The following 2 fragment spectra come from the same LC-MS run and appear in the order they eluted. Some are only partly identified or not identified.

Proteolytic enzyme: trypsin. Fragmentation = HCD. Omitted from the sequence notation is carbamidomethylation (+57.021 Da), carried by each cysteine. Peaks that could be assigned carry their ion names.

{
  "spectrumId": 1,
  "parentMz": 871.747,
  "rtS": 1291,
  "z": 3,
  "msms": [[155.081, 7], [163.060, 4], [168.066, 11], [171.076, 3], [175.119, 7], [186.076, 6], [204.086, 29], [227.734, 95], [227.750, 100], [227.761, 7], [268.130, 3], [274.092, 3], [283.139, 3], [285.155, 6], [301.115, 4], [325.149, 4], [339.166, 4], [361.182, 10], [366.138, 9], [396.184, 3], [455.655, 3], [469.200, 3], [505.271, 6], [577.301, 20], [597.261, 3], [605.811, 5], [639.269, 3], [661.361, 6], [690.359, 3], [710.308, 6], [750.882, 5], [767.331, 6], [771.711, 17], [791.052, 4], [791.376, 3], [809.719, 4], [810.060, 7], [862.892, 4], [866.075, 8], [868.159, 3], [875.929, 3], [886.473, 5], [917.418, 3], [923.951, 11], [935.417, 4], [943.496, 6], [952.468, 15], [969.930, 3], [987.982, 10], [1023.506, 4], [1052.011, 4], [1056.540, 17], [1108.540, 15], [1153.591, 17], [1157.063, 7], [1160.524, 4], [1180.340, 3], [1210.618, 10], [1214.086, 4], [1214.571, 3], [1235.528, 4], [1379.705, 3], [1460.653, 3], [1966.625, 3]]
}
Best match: none found

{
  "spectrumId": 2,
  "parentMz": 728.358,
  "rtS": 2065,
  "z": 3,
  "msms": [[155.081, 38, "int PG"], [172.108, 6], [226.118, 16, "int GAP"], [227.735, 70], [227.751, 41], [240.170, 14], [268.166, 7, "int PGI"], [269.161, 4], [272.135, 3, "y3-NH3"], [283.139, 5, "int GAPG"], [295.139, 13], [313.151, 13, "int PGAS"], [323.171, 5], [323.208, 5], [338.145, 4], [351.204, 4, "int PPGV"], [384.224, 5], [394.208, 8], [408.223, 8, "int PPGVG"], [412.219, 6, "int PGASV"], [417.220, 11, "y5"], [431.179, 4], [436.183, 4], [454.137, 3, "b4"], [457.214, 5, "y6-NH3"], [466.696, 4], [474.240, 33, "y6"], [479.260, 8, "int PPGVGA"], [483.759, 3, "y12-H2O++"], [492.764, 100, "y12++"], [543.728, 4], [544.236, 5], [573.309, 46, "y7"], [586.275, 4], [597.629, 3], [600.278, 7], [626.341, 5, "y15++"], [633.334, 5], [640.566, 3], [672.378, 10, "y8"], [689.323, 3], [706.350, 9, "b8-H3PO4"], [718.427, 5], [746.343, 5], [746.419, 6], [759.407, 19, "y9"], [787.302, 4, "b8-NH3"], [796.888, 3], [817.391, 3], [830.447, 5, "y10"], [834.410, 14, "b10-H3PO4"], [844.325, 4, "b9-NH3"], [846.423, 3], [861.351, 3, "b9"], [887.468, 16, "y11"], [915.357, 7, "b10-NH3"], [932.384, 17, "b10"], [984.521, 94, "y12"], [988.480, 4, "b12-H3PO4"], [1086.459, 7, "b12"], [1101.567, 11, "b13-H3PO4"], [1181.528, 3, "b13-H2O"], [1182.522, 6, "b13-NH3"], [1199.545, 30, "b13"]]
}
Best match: QSGT(+79.97)PPGVGAPGIPGASVVGGAGGR
Estimated probability: 65%
Close rivals: QS(+79.97)GTPPGVGAPGIPGASVVGGAGGR - 30%
The peaks do not settle the modification site.